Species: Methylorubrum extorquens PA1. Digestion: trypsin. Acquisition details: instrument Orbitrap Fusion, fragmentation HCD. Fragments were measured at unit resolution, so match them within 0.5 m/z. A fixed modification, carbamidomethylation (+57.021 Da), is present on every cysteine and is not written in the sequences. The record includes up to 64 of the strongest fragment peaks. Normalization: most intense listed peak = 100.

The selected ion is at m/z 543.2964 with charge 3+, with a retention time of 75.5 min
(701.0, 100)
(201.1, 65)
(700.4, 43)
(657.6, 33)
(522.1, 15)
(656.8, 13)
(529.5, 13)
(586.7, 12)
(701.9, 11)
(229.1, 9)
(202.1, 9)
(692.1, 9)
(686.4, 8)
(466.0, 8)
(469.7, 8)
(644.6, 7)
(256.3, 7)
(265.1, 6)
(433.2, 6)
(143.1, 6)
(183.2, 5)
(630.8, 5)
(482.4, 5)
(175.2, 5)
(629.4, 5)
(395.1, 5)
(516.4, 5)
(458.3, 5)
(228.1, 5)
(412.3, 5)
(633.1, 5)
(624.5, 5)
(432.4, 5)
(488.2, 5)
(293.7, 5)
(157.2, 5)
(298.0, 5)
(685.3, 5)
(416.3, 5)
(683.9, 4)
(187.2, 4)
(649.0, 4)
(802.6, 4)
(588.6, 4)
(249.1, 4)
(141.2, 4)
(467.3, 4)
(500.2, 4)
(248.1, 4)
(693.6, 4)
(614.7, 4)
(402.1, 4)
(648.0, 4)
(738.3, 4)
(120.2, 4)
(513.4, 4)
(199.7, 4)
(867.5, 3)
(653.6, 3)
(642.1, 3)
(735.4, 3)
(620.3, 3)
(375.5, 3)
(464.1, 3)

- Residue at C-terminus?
  Arginine (R).

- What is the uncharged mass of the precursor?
  M = (m/z − 1.00728) × 3 = 1626.867 Da.

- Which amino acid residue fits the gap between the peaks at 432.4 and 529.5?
  Observed 97.1, residue mass 97.1, matched to proline (P).

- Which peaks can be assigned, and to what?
  175.2 y1 | 375.5 y3 | 432.4 y4 | 529.5 y5 | 586.7 y6 | 657.6 y7 | 656.8 y13++ | 700.4 y14++ | 229.1 b2 | 522.1 b10++ | 201.1 a2

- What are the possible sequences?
  DLSGTLRDLAGPGLSR
Probability correct: 99%

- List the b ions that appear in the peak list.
  b2 and b10.

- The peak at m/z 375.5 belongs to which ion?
  m/z 375.5 = y3; the last 3 residues (LSR), charge 1+.